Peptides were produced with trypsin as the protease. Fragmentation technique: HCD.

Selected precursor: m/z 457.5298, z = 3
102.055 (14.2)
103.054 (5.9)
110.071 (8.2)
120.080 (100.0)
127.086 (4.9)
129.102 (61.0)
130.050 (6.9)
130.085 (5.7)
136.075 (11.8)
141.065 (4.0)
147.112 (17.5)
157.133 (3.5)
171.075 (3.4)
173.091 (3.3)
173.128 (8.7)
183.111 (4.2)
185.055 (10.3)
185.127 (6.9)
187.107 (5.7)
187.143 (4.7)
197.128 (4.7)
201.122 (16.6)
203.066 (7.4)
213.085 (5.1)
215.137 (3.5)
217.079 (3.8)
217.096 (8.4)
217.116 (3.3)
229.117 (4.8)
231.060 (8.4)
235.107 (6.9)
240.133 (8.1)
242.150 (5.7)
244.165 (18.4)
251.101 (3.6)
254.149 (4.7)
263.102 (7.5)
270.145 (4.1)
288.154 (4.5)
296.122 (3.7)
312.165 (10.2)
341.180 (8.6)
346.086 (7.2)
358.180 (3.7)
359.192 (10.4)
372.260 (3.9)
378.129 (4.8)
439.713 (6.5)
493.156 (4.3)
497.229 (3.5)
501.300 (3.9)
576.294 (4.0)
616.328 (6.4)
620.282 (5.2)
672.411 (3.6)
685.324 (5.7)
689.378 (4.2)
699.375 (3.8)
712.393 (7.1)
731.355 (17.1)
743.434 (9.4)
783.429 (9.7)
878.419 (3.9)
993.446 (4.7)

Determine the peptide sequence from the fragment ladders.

The uncharged mass of the precursor at m/z 457.5298 (3+) is 1369.568 Da.

y ions in order from the C-terminus, measured from water plus a proton (19.018):
y1 147.112: +128.094 = K
y2 244.165: +97.053 = P
y3 372.260: +128.095 = K
y4 501.300: +129.040 = E
y5 616.328: +115.028 = D
y6 731.355: +115.027 = D
y7 878.419: +147.064 = F
y8 993.446: +115.027 = D
Spacing between the final y ion and MH+: 377.13 = residues left unassigned

b ions read from the N-terminal end; the starting point is a proton (1.007):
b2 263.102: +262.095 = maybe D + F, or M + M; order not shown
b3 378.129: +115.027 = D
b4 493.156: +115.027 = D

From these steps alone: [gap 262.095]DDFDDEKPK.

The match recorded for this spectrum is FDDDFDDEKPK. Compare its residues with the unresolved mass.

FD weighs 262.095, for the gap of 262.095.
Calculated mass 1369.567 Da; observed 1369.568 Da.

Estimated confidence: 99%
Explained peaks: 102.055 -> E immonium, 120.080 -> F immonium, 129.102 -> y1-18, 130.085 -> y1-17, 147.112 -> y1, 235.107 -> a2, 242.150 -> y4-18^2+, 244.165 -> y2, 263.102 -> b2, 346.086 -> int(DDD), 372.260 -> y3, 378.129 -> b3, 439.713 -> y7^2+, 493.156 -> b4, 497.229 -> y8^2+, 501.300 -> y4, 616.328 -> y5, 731.355 -> y6, 878.419 -> y7, 993.446 -> y8